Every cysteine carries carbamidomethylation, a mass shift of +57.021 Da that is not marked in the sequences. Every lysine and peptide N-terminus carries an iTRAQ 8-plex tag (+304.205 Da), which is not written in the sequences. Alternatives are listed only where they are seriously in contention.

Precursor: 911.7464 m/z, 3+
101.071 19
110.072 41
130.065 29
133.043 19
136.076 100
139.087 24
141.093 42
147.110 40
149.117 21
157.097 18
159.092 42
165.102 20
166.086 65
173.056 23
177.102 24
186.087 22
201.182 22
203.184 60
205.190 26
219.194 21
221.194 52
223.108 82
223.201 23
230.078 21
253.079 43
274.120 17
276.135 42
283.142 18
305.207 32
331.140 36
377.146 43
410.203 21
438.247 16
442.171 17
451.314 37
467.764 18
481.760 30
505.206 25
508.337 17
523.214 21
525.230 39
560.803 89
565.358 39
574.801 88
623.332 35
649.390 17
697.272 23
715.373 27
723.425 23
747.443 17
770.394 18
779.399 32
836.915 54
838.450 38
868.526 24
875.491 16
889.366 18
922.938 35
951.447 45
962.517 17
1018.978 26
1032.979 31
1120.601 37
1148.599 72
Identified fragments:
| m/z | ion |
|---|---|
| 166.086 | y1 |
| 223.108 | y2 |
| 523.214 | y5 |
| 649.390 | b3 |
| 875.491 | b5 |
| 438.247 | b5++ |
| 962.517 | b6 |
| 481.760 | b6++ |
| 1148.599 | b7 |
| 574.801 | b7++ |
| 623.332 | b8++ |
| 715.373 | b10++ |
| 779.399 | b11++ |
| 377.146 | y4-H2O |
| 505.206 | y5-H2O |
| 770.394 | b11-H2O++ |
| 1120.601 | a7 |
| 230.078 | internal-GDG |
| 410.203 | internal-PPSQ |
| 101.071 | immonium Q |
| 136.076 | immonium Y |
| 159.092 | immonium W |
ID: TSRPESWPPSQNGDGYFQGDGF
Confidence: 90%
Modified residues: only the fixed ones; Chemical formula: C114[13C]7H169N32[15N]O40; Calculated monoisotopic mass: 2732.2410 Da; Explained intensity: 39%; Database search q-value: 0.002; Measured neutral mass: 2732.217 Da; Cleavage: one end was not made by the enzyme; Residues the ladder does not order: T1-R3, P4-E5, P9-S10, N12-F17, Q18-D20

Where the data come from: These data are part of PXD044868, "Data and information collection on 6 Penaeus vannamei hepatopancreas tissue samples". The sample was sourced from Penaeus vannamei. Sample conditions: material: hepatopancreas; treatment: white spot syndrome virus infection; time: 12 h post infection. Proteins were cut into peptides with trypsin. Instrument: Q Exactive HF.